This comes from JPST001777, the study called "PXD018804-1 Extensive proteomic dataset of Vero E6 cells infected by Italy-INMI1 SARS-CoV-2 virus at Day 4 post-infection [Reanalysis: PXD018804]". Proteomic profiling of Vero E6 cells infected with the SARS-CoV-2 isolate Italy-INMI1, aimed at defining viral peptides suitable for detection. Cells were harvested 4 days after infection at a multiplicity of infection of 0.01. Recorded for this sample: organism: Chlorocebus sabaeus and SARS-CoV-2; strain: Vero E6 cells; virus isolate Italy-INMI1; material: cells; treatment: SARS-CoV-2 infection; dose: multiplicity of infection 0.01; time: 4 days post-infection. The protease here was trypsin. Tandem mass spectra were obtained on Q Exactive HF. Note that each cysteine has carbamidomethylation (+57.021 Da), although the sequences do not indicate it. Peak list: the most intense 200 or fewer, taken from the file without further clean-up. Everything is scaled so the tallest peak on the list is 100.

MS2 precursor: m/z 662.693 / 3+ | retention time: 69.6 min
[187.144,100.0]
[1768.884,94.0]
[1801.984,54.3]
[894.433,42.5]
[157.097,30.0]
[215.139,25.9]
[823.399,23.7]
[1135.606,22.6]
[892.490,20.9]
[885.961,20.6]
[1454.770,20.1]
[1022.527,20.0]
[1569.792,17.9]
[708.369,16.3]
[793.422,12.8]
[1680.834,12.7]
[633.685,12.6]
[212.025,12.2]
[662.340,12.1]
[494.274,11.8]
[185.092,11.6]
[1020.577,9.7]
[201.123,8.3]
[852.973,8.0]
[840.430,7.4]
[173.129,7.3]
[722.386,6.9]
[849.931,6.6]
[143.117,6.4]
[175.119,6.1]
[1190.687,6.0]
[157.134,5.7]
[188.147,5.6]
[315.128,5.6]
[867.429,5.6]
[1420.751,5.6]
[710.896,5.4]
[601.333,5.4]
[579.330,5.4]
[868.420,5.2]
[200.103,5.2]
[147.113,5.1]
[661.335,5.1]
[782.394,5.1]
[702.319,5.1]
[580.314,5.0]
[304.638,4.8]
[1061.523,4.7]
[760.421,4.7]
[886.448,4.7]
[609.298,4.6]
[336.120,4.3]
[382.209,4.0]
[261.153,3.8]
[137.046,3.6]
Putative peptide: SPPGQVTEAVKVAIDVGYR
Assignment confidence: near certain
Runners-up: none in contention
Molecular formula: C88H144N24O28; Explained intensity: 29%; Observed mass: 1985.057 Da; Order taken from the database: G4-Q5, T7-E8, V16-Y18
What each peak is: a2+ = 157.097; y1+ = 175.119; b2+ = 185.092; PGQV internal = 382.209; y4+ = 494.274; PPGQVT internal = 580.314; y17+++ = 601.333; y5+ = 609.298; y18+++ = 633.685; y13++ = 710.896; y6+ = 722.386; y14++ = 760.421; y7+ = 793.422; y16++ = 852.973; b9+ = 867.429; y8+ = 892.490; y9+ = 1020.577; y11+ = 1190.687; y17+ = 1801.984